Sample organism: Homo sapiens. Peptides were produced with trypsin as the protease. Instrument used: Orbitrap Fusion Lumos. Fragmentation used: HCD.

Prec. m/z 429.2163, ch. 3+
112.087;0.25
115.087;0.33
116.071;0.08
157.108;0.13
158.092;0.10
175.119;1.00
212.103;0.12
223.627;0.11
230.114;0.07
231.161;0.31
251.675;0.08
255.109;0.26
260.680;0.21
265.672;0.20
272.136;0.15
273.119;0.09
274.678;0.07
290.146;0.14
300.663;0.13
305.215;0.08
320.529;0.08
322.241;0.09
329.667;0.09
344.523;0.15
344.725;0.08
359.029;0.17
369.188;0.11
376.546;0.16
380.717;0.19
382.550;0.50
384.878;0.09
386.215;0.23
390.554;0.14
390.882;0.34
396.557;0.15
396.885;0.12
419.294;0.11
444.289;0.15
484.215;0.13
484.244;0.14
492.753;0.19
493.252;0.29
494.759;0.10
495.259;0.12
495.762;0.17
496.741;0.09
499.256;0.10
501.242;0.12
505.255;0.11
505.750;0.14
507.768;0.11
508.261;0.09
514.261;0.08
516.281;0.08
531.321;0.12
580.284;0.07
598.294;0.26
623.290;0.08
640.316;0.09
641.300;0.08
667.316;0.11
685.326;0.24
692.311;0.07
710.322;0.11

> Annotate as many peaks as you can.
  175.119 y1
  290.146 y2
  223.627 y3(2+)
  329.667 y5(2+)
  231.161 b1(2+)
  157.108 y1-18
  158.092 y1-17
  272.136 y2-18
  273.119 y2-17
  640.316 y5-18
  641.300 y5-17
  265.672 b2-98(2+)
  396.557 precursor-98(3+)
  369.188 internal PDR
  484.215 internal PDRD
  112.087 R-17 immonium
  305.215 whole tag

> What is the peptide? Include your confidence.
(tmtpro)-RS(ph)PDRDR - 0.99

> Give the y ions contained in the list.
y1, y2, y3 and y5.

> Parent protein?
SR-related and CTD-associated factor 4 (SCAF4, O95104), residues 1036 to 1042.

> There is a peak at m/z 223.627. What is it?
You are looking at y3(2+) at m/z 223.627, which corresponds to the last 3 residues (RDR), charge 2+.

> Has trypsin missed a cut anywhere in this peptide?
Yes: after R1 and R5 (2 in all).